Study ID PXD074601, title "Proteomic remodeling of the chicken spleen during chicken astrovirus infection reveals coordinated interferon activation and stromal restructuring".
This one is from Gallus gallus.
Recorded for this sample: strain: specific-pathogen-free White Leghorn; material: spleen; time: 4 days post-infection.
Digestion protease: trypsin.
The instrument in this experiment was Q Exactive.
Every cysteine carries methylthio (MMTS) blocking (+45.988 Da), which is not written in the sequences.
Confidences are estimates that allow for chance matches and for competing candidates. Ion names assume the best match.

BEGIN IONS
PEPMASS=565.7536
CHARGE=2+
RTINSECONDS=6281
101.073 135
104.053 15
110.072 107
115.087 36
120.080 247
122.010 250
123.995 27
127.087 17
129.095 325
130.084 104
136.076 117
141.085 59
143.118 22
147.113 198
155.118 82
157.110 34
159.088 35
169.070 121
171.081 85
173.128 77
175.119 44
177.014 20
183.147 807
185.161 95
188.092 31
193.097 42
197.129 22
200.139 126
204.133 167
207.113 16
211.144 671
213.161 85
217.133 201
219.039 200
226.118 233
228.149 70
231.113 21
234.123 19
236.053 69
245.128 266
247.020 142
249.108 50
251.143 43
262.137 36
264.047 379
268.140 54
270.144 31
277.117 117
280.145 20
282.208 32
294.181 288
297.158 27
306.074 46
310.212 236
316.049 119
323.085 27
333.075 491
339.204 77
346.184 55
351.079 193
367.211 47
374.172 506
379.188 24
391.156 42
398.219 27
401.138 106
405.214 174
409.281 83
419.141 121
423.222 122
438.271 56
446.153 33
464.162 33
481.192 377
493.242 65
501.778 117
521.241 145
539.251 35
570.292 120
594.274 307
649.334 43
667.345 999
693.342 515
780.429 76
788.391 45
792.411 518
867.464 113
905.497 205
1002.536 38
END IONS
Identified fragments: 120.080 immonium F, 122.010 a(1), 130.084 y(1)-NH3, 147.113 y(1), 236.053 a(2), 247.020 b(2)-NH3, 264.047 b(2), 294.181 y(2), 323.085 a(3), 351.079 b(3), 374.172 int PFE, 405.214 y(3)-H2O, 423.222 y(3), 446.153 b(4)-H2O, 464.162 b(4), 521.241 int PFEF, 570.292 y(4), 649.334 y(5)-H2O, 667.345 y(5), 780.429 y(6), 867.464 y(7)
Hits:
#1 CNSIPFEFK [99%]
Chemical formula: C51H75N11O14S2
Calculated monoisotopic mass: 1129.4936 Da
Share of listed intensity explained: 33%
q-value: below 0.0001
Protein's organism: Gallus gallus
Likely interfering peptide: GAPLVVICQGK (2+, m/z 565.81): 204.133 y(2), 226.118 b(3), 339.204 b(4), 438.271 b(5), 481.192 y(4), 594.274 y(5), 693.342 y(6), 792.411 y(7), 905.497 y(8)